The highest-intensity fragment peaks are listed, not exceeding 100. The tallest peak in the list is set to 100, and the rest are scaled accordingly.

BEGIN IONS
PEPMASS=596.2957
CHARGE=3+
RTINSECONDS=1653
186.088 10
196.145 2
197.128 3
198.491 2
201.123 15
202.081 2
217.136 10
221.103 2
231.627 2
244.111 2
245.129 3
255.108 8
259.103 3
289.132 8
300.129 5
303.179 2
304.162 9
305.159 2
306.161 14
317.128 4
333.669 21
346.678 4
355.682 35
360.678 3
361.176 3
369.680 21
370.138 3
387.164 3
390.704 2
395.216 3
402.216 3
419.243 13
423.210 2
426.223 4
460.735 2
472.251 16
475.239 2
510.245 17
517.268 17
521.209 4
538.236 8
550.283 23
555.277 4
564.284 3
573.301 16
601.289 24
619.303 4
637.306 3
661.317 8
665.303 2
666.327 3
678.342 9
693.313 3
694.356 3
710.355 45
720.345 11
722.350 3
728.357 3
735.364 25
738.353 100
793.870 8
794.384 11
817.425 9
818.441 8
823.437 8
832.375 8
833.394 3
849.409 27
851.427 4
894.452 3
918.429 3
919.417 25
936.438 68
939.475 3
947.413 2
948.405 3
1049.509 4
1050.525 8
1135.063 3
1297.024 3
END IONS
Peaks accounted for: y2 +MR = 306.16 | y3 +I = 419.24 | y4 +M = 550.28 | y5 +Q = 678.34 | y6 +G = 735.36 | y7 +N = 849.41 | y8 +S = 936.44 | y9 +I = 1049.51 | y13 2+ = 793.87 | b2 +TV = 201.12 | b4 +DR = 472.25 | b5 +E = 601.29 | b6 +H = 738.35 | b6 2+ = 369.68 | b7 +I = 851.43 | b7 2+ = 426.22 | b10 2+ +SNG = 555.28 | b11 2+ +Q = 619.30 | y2-NH3 = 289.13 | y3-NH3 = 402.22 | y5-NH3 = 661.32 | y7-NH3 = 832.38 | y8-H2O = 918.43 | y8-NH3 = 919.42 | b6-H2O = 720.35 | b6-H2O 2+ = 360.68 | b8-H2O 2+ = 460.74 | a5 = 573.30 | a6 = 710.36 | a7 = 823.44 | int. GQ = 186.09 | int. SN = 202.08 | int. MI-CO = 217.14 | int. MI = 245.13 | int. SNG = 259.10 | int. NGQ = 300.13 | int. GQM = 317.13 | int. SNGQ = 387.16 | int. REH = 423.21 | int. DREH = 538.24
Sequences that fit:
- TVDREHISNGQMIMR: 99%
Modified residues: none | Matched intensity: 72% | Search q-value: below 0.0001 | Protein: Uncharacterized protein (LMXM_27_1220, E9AZ25) | Location: 386-400 | Protein's organism: Leishmania mexicana | Neutral mass: 1785.865 Da | Order taken from the database: T1-V2, D3-R4, M14-R15

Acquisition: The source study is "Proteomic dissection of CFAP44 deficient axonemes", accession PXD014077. Origin (species): Leishmania mexicana MHOM/GT/2001/U1103. Promastigotes extracted with 1% octylglucoside, then 1M NaCl; flagellar skeletons purified by sucrose gradient centrifugation; FASP tryptic digestion; LC-MS/MS on Q Exactive; label-free quantitation (SINQ). Recorded for this sample: strain: MHOM/GT/2001/U1103 Cas9 T7; material: flagellar skeletons (axonemes) of promastigotes; genotype: parental (Cas9 T7); extract: detergent- and salt-insoluble flagellar skeleton fraction. The proteins had been digested by trypsin. The instrument in this experiment was Q Exactive; ions were fragmented by HCD.